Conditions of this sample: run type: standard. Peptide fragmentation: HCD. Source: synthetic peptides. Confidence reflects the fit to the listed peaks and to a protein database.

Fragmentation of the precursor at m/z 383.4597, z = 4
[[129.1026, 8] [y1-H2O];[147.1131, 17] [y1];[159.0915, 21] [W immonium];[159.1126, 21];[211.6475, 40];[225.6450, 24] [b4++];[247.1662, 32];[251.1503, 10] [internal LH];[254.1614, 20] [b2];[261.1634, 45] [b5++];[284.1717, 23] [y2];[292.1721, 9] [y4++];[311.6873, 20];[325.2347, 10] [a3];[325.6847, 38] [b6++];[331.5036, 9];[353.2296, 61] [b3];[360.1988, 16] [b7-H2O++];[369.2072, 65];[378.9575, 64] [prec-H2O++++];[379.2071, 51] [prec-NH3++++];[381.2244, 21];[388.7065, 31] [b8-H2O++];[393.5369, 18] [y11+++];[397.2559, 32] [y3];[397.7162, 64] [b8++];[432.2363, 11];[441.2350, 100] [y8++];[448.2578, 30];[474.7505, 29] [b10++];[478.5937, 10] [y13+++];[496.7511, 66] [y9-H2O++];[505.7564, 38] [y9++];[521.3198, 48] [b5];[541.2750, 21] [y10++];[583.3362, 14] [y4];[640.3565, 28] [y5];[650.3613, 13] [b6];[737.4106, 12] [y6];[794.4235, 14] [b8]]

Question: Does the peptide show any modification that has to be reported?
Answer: None to report.

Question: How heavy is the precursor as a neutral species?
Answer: From (m/z − 1.00728) × 4 we get 1529.810 Da.

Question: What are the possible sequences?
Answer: PRVPAESGPGWLHK (0.99)